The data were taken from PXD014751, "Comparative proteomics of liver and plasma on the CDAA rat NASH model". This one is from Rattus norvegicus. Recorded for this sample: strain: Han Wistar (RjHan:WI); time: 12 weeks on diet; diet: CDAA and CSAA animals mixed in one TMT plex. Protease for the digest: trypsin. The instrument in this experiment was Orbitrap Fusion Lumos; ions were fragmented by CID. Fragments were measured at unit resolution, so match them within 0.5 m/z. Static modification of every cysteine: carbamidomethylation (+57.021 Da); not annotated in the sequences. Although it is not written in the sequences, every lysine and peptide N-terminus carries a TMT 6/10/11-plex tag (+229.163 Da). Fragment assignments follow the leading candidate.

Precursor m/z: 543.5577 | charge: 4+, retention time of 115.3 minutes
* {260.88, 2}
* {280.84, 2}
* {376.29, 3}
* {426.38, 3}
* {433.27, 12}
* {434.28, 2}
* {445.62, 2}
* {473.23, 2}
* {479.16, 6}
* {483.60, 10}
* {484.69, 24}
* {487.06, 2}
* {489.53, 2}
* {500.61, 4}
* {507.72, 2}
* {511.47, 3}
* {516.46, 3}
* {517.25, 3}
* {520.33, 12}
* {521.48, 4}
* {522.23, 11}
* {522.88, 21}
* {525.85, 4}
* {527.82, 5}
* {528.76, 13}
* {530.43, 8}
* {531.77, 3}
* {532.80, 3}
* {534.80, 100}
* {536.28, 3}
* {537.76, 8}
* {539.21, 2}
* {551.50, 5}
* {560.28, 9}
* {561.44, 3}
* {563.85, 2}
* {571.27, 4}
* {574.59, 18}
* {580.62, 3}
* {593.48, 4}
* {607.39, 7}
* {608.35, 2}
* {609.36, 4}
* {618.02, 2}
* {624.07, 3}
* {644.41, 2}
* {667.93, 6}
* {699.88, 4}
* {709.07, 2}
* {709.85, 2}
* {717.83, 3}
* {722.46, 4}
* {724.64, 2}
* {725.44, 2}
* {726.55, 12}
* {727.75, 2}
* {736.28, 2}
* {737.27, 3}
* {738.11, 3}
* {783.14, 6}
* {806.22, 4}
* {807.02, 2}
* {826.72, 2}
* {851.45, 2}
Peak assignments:
y(1)	376.29
y(2)	433.27
y(2) iso1	434.28
b(6)(2+)	483.60
y(3)	520.33
y(3) iso1	521.48
y(4)	607.39
y(4) iso1	608.35
b(3)	609.36
b(4)	722.46
b(8)(2+)	726.55
b(5)	851.45
Matches:
- DTYIENEKLSSGK (99%)
Elemental formula: C87[13C]12H162N19[15N]3O31 | Error: -3.4 ppm | Cleavages seen: 9 of 12 | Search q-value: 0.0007 | Species: Rattus norvegicus | Observed mass: 2170.202 Da | Order taken from the database: D1-Y3, E7-K8